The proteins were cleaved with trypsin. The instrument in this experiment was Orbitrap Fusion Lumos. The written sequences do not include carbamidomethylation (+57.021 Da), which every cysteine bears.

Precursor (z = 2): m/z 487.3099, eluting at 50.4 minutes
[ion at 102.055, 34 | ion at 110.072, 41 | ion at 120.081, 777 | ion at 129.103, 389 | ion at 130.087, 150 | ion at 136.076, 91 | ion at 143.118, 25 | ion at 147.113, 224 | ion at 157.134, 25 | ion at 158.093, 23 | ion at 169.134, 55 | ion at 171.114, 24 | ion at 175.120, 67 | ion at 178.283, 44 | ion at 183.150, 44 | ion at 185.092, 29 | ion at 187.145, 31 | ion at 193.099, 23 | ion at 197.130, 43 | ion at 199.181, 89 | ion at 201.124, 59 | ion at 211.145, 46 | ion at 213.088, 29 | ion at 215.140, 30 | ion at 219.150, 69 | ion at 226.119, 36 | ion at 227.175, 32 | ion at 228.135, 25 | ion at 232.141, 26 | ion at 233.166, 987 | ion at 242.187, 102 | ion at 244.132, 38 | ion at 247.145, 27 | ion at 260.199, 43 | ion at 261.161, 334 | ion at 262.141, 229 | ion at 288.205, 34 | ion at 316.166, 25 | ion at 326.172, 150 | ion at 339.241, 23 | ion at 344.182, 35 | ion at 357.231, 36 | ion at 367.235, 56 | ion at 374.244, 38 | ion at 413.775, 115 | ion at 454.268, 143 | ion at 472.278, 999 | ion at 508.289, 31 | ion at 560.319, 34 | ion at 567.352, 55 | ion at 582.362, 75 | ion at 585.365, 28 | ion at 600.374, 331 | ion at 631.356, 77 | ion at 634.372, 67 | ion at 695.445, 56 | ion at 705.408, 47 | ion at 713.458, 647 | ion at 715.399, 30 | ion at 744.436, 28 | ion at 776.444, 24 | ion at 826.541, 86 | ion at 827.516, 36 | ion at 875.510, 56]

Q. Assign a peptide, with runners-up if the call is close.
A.
* FIIKPIDK | 99%

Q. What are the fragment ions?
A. 147.11: y1; 262.14: y2; 472.28: y4; 600.37: y5; 713.46: y6; 357.23: y6^2; 826.54: y7; 413.78: y7^2; 261.16: b2; 374.24: b3; 129.10: y1-H2O; 130.09: y1-NH3; 244.13: y2-H2O; 454.27: y4-H2O; 582.36: b5-NH3; 695.45: b6-NH3; 233.17: a2; 183.15: PI-CO internal; 199.18: II-CO internal; 211.15: PI internal; 227.18: II internal; 242.19: IK internal; 326.17: PID internal; 339.24: IKP internal; 120.08: imm(F)

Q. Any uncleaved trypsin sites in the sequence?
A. No missed cleavages.

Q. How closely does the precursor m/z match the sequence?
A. We calculate m/z 487.3077, so the error is +4.6 ppm.

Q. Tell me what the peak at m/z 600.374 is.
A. Ion y5 is the peak at m/z 600.374: the last 5 residues (KPIDK), charge 1+.

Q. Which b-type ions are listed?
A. b2 and b3.